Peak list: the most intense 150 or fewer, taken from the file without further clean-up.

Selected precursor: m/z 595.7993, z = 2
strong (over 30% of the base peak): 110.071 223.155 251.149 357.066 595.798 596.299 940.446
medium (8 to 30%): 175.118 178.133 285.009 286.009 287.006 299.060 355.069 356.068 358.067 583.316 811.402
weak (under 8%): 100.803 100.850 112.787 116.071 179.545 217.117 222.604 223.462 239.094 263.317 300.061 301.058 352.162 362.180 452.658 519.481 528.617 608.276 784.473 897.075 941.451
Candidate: HIENNPPVDR
Posterior probability: 0.90
Mods: none | Molecular formula: C50H79N17O17 | Calculated monoisotopic mass: 1189.5840 Da | Mass error: +0.1 ppm | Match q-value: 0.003 | Precursor neutral mass: 1189.584 Da
Assigned peaks:
m/z 110.071: H immonium
m/z 175.118: y1
m/z 223.155: a2
m/z 251.149: b2
m/z 362.180: b3-18
m/z 583.316: y5
m/z 595.798: precursor(2+)
m/z 596.299: precursor(2+) M+1
m/z 608.276: b5
m/z 811.402: y7
m/z 940.446: y8
m/z 941.451: y8 M+1

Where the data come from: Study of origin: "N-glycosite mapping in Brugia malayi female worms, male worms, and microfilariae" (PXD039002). Material from Brugia malayi was analysed. Cleaved with trypsin. Acquisition: HCD on Q Exactive.